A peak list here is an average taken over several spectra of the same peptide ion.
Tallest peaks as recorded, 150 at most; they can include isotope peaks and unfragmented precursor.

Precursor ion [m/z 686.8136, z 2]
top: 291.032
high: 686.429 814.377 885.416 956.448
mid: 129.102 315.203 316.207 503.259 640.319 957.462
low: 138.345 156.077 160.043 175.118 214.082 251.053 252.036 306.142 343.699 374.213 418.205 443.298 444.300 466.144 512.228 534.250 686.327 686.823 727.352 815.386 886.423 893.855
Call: SSGGQAASSHEQAR
ID confidence: 0.99
Other candidates: -
Modifications: none
Monoisotopic mass: 1371.6127 Da
Bond coverage: 8 of 13
Protein's organism: Homo sapiens
Residues the ladder does not order: S1-Q5, Q12-A13
Peak labels: {"885.42": "y8", "956.45": "y9", "814.38": "y7", "640.32": "y5", "503.26": "y4", "957.46": "y9 M+1", "374.21": "y3", "727.35": "y6", "815.39": "y7 M+1", "886.42": "y8 M+1", "175.12": "y1", "214.08": "b3-H2O", "534.25": "y10-NH3²⁺"}

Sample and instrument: The sample comes from Homo sapiens. Ion dissociation was performed by HCD.